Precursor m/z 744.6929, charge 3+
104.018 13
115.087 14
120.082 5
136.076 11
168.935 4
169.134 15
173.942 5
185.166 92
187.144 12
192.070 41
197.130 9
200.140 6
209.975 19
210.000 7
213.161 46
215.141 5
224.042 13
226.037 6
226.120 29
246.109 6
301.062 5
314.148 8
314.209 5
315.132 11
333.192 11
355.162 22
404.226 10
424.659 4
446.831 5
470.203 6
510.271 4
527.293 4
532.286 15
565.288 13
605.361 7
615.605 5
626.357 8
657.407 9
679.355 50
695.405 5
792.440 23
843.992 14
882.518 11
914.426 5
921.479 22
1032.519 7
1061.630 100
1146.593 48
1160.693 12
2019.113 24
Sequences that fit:
1. GSAGSGAAQNIGDPQEIFQAGTR, 90%
Calculated monoisotopic mass: 2231.0567 Da; Precursor error: +0.1 ppm; Bonds covered: 8 of 22; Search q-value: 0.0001; Protein: Multidrug resistance protein 3 (bmr3, P96712); Species: Bacillus subtilis; Observed mass: 2231.057 Da
Fragment assignments: 333.192 [y3] | 404.226 [y4] | 532.286 [y5] | 679.355 [y6] | 792.440 [y7] | 921.479 [y8] | 1146.593 [y10] | 914.426 [b11] | 1032.519 [y9-NH3] | 565.288 [y10-NH3++] | 470.203 [b7-H2O] | 314.148 [internal AQN] | 355.162 [internal PQE] | 120.082 [imm F]

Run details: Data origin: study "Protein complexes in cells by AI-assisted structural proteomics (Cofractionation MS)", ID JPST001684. Sample: Bacillus subtilis subsp. subtilis str. 168. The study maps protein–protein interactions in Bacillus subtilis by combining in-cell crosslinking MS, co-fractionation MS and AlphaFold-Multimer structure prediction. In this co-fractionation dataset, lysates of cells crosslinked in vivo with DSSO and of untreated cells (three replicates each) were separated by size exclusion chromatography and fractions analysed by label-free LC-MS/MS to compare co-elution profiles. Conditions of this sample: strain: 168. The digestion used trypsin. Mass spectrometer: Q Exactive.